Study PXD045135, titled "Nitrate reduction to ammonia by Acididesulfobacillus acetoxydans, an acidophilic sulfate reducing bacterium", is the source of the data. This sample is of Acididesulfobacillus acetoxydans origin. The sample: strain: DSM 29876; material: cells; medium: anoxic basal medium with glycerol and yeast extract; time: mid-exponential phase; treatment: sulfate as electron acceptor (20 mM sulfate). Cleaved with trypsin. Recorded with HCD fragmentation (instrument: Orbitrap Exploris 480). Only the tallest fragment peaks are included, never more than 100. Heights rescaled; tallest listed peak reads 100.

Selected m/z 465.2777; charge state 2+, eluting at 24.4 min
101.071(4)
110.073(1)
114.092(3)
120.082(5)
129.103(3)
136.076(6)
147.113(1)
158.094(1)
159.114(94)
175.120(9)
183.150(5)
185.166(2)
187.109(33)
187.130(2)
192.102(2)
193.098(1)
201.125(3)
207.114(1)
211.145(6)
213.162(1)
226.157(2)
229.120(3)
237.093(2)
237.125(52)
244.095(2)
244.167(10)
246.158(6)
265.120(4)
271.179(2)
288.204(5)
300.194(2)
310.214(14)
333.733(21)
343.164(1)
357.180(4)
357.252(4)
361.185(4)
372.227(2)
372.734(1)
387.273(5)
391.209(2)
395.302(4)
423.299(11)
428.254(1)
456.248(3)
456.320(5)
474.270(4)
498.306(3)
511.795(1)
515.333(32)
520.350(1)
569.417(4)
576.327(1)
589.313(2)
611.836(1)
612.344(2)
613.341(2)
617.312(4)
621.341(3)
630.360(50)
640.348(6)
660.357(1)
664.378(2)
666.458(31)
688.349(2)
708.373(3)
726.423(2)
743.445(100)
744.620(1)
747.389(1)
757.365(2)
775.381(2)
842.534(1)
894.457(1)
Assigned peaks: y1+ +R = 175.120 | y2+ +I = 288.204 | y3+ +V = 387.273 | y4+ +Q = 515.333 | y5+ +D = 630.360 | y6+ +L = 743.445 | y6++ = 372.227 | b2+ +SV = 187.109 | b3+ +L = 300.194 | y1-NH3+ = 158.094 | y2-NH3+ = 271.179 | y4-NH3+ = 498.306 | y5-H2O+ = 612.344 | y6-NH3+ = 726.423 | a2+ = 159.114 | internal-VL-CO = 185.166 | internal-LD-CO = 201.125 | internal-VL = 213.162 | internal-LD = 229.120 | internal-DQ = 244.095 | internal-DQV = 343.164 | internal-LDQ = 357.180 | internal-VLDQ = 456.248 | immonium Q = 101.071
Rank 1: SVLDQVIR - 99%
Intensity explained: 59%
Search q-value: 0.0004
Protein match: Nitroreductase (DEACI_2857, A0A8S0WQ45)
Protein's organism: Acididesulfobacillus acetoxydans
Measured neutral mass: 928.541 Da
Residues whose order the peaks leave open: S1-V2
Probable second peptide in the scan: SRFPEASFIDAR, 3+, precursor 465.91. Ions: y2+ = 246.158 | y3+ = 361.185 | b3+ = 391.209 | y4+ = 474.270 | y5+ = 621.341 | b6+ = 688.349 | y6+ = 708.373 | b7+ = 775.381